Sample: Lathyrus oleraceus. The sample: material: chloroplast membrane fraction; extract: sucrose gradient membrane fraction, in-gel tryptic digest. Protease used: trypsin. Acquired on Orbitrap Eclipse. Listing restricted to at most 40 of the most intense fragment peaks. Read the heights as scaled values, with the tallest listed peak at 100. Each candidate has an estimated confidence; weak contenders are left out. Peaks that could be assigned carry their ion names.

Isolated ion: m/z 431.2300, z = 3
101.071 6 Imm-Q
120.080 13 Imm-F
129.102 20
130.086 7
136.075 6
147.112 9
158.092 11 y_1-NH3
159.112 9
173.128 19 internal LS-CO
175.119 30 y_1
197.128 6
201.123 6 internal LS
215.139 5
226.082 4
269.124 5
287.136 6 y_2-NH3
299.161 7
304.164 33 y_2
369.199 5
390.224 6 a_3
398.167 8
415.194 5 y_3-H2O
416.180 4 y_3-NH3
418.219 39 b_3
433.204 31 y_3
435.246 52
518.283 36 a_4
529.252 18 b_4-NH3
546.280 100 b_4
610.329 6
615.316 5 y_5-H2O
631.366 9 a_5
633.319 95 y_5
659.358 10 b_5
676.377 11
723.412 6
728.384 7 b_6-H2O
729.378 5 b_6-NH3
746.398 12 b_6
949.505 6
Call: RFNQLSIEER (confidence 99%)
Modifications: none; Theoretical neutral mass: 1290.6680 Da; From protein: Myelin-associated oligodendrocyte basic protein (KIW84_030383, A0A9D5ATV1); Residues: 271-280; Observed mass: 1290.668 Da; Stretches of unproven order: R1-N3